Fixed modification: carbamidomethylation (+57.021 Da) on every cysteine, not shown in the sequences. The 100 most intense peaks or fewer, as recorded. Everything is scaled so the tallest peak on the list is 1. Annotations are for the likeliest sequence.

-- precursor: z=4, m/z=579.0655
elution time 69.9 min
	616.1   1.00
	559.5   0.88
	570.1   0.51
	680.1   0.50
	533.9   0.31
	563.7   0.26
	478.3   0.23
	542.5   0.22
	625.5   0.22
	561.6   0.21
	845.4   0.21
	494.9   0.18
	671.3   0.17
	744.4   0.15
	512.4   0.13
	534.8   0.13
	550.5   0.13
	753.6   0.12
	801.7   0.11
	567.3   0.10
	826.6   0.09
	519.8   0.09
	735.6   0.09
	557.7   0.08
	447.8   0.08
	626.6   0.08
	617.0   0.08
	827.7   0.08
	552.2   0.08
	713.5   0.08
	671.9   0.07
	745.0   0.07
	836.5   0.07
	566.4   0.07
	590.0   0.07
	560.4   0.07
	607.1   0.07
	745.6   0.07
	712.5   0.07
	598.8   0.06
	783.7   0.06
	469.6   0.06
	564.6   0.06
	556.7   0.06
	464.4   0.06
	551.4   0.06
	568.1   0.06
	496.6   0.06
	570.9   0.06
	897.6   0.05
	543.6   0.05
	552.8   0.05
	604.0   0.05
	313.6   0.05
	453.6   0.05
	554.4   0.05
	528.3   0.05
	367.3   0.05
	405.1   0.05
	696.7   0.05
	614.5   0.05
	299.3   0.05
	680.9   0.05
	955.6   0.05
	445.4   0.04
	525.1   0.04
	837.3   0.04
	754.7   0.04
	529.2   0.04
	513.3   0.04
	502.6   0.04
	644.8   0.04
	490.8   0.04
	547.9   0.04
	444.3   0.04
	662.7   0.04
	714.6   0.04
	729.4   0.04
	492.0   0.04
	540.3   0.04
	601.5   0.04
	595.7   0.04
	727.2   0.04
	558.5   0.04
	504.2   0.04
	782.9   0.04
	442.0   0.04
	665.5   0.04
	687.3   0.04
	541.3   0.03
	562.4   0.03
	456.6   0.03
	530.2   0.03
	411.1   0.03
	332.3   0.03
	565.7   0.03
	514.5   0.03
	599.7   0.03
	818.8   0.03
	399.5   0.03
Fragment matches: 494.9 is y8^2+, 559.5 is y9^2+, 616.1 is y10^2+, 680.1 is y11^2+, 744.4 is y12^2+, 801.7 is y13^2+, 845.4 is y14^2+, 563.7 is y14^3+, 512.4 is b4, 625.5 is b5, 712.5 is b6, 826.6 is b7, 955.6 is b8, 478.3 is b8^2+, 542.5 is b9^2+, 550.5 is y9-18^2+, 735.6 is y12-18^2+, 513.3 is b4 13C, 626.6 is b5 13C
Likeliest peptide: IREIISNEQIETQDELVKR
Match probability: 0.99
Modifications: none; Formula: C98H169N29O35; Calculated mass: 2312.2336 Da; Backbone bonds with an ion: 8 of 18; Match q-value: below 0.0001; From protein: Arginine repressor (argR, A6QH66); Position in protein: 11-29; Protein's organism: Staphylococcus aureus; Measured neutral mass: 2312.233 Da

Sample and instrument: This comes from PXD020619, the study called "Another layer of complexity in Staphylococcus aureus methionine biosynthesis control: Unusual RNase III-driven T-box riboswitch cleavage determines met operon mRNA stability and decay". Source organism: Staphylococcus aureus subsp. aureus str. Newman. Protein digestion was performed with trypsin. Fragment ions were generated by CID. Fragment masses are of low resolution, good to about 0.5 m/z.